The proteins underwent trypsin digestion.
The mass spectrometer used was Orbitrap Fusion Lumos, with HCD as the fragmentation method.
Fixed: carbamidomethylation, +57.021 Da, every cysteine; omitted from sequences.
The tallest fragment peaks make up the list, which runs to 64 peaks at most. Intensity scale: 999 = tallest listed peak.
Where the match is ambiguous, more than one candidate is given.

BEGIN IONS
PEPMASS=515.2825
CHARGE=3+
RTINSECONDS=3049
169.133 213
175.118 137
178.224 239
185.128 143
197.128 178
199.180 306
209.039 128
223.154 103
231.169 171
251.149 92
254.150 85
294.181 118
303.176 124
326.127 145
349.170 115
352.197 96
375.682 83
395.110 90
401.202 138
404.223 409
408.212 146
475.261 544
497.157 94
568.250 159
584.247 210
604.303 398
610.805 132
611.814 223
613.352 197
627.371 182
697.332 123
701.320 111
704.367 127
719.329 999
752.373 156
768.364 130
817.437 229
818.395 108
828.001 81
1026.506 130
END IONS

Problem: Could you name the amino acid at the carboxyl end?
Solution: Arginine, symbol R.

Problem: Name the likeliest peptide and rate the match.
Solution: LITGIEVVDEATQR
Confidence: 99%
Runners-up: none

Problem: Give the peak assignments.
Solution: 175.118 [y1]; 303.176 [y2]; 404.223 [y3]; 475.261 [y4]; 604.303 [y5]; 719.329 [y6]; 818.395 [y7]; 627.371 [b6]; 701.320 [y6-H2O]; 199.180 [a2]; 401.202 [internal TGIE]

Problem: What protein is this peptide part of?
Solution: Hydroxymethylpyrimidine/phosphomethylpyrimidine kinase (thiD, A0QQP1), residues 156 to 169.

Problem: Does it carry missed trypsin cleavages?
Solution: Count: 0.